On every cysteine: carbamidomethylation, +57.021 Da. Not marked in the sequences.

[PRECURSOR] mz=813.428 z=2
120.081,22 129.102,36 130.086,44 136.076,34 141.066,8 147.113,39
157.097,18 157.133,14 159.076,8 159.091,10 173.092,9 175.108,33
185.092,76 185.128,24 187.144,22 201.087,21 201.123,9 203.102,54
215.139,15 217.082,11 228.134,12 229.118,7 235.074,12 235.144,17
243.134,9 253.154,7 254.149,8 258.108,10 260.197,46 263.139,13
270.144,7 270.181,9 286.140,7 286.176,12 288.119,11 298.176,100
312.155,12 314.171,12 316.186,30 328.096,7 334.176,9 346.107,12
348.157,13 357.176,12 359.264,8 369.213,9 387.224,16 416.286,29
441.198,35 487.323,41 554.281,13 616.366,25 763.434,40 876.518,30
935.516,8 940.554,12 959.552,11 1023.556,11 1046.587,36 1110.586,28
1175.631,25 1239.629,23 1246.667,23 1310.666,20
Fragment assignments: 147.113 is y1 +K, 260.197 is y2 +I, 359.264 is y3 +V, 416.286 is y4 +G, 487.323 is y5 +A, 616.366 is y6 +E, 763.434 is y7 +F, 876.518 is y8 +L, 1023.556 is y9 +M[Oxidation], 1110.586 is y10 +S, 1239.629 is y11 +E, 1310.666 is y12 +A, 203.102 is b2 +TT, 316.186 is b3 +L, 387.224 is b4 +A, 129.102 is y1-H2O, 130.086 is y1-NH3, 959.552 is y9-CH4SO, 1046.587 is y10-CH4SO, 1175.631 is y11-CH4SO, 1246.667 is y12-CH4SO, 185.092 is b2-H2O, 298.176 is b3-H2O, 369.213 is b4-H2O, 175.108 is a2, 157.097 is int(GV), 157.133 is int(LA-CO), 173.092 is int(AE-CO), 185.128 is int(LA), 187.144 is int(TL-CO), 201.087 is int(AE), 215.139 is int(TL), 217.082 is int(ES), 228.134 is int(AGV), 235.074 is int(SM[Oxidation]), 258.108 is int(EAG), 270.181 is int(GVI), 286.176 is int(TLA), 288.119 is int(AES), 314.171 is int(LAE), 348.157 is int(SM[Oxidation]L), 357.176 is int(EAGV), 120.081 is F immonium
Leading candidate: TTLAESM[Oxidation]LFEAGVIK
Est. probability: 99%
Mods: oxidation on M7
Elemental formula: C72H120N16O24S
Bonds covered: 13 of 14

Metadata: Digestion of the proteins employed trypsin. Spectra from Q Exactive, fragmentation method HCD.